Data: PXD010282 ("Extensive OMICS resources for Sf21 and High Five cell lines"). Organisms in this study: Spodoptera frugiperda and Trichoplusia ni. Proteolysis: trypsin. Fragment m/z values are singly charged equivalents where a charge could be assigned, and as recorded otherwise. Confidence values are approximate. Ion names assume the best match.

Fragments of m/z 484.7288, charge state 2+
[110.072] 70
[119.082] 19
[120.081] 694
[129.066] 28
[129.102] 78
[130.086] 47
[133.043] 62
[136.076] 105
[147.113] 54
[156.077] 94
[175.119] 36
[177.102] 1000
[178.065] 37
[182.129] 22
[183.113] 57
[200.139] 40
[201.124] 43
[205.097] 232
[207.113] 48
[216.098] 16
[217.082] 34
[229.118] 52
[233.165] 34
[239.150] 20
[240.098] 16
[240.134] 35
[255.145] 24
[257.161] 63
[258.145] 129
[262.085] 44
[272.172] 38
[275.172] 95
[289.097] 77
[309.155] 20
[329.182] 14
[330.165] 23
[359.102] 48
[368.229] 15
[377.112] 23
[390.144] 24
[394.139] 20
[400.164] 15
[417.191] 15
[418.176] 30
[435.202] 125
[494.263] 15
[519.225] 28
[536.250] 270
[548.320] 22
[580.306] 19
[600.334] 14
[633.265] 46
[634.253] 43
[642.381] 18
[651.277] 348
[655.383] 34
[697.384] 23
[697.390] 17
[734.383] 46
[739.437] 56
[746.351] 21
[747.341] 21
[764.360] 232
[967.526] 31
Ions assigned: 177.102 a2 | 120.081 immonium F | 651.277 y5 | 536.250 y4 | 205.097 b2 | 764.360 y6 | 258.145 y2-NH3 | 435.202 y3 | 275.172 y2 | 129.102 y1-H2O | 289.097 internal C(+57.02)Q | 257.161 y2-H2O | 133.043 immonium C(cam) | 147.113 y1 | 229.118 internal LD | 359.102 internal DTC(+57.02)-H2O | 130.086 y1-NH3 | 633.265 y5-H2O | 262.085 internal TC(+57.02) | 201.124 internal LD-CO | 634.253 y5-NH3 | 217.082 internal DT | 418.176 y3-NH3 | 519.225 y4-NH3 | 390.144 internal TC(+57.02)Q | 377.112 internal DTC(+57.02) | 330.165 internal LDT | 747.341 y6-NH3 | 746.351 y6-H2O | 417.191 y3-H2O
Leading candidate: GFLDTC(+57.02)QK - 99%
Formula: C41H65N11O14S
Monoisotopic mass: 967.4433 Da
Mass error: -0.3 ppm
Bond coverage: 6 of 7
Neutral mass: 967.443 Da
Order not fixed by the main ion series: G1-F2